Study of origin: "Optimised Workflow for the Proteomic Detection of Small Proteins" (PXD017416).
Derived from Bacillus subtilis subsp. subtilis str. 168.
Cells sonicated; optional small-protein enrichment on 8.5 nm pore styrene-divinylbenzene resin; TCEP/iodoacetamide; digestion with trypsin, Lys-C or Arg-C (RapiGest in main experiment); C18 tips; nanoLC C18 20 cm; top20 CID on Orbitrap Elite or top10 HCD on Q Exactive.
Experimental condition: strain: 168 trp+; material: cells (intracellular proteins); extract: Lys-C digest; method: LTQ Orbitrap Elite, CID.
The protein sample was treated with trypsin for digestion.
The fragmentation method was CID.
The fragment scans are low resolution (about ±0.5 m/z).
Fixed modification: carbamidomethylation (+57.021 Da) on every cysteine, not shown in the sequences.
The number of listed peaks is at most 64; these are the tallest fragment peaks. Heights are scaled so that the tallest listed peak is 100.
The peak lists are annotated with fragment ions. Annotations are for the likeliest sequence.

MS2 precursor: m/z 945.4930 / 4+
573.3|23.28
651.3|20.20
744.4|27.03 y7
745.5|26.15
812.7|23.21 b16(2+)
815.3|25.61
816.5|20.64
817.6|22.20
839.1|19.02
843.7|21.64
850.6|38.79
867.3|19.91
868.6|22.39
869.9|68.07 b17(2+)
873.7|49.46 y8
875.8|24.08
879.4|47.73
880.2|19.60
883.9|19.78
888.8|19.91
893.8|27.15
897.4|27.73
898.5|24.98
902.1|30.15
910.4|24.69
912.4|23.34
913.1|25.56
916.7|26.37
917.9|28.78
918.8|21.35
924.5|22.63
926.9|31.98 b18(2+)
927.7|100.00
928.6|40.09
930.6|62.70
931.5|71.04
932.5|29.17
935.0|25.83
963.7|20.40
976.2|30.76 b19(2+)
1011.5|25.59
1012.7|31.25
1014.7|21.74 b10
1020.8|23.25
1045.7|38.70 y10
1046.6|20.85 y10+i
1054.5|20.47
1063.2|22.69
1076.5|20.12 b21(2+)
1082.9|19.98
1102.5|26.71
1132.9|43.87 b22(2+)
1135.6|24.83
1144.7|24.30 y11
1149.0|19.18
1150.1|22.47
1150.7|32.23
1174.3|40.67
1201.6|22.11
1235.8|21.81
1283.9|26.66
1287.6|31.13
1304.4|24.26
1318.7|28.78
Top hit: LN[Deamidated]GGAM[Oxidation]RVPTPNVSLVDLVAELNQEVTAEEVNAALK
Match confidence: 35%
Observed mass: 3777.943 Da